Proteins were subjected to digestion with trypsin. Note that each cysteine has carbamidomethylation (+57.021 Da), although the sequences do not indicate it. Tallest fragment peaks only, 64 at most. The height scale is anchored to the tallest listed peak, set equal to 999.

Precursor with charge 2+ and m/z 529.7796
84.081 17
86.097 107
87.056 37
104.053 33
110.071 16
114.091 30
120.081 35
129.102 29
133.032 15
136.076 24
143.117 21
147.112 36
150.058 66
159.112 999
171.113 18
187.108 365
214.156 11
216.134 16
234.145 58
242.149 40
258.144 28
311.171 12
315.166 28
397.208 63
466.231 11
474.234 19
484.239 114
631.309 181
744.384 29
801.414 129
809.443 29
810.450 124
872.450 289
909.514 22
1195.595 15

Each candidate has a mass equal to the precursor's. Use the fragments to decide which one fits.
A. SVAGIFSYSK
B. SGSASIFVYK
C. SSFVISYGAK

Candidate A: SVAGIFSYSK.

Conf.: 99%
Assignments:
m/z 147.112: y1 +K
m/z 234.145: y2 +S
m/z 397.208: y3 +Y
m/z 484.239: y4 +S
m/z 631.309: y5 +F
m/z 801.414: y7 +GI
m/z 872.450: y8 +A
m/z 187.108: b2 +SV
m/z 258.144: b3 +A
m/z 315.166: b4 +G
m/z 129.102: y1-18
m/z 216.134: y2-18
m/z 466.231: y4-18
m/z 159.112: a2
m/z 143.117: internal-VA-28
m/z 171.113: internal-VA
m/z 242.149: internal-AGI
m/z 84.081: immonium K-17
m/z 86.097: immonium L/I
m/z 120.081: immonium F
m/z 136.076: immonium Y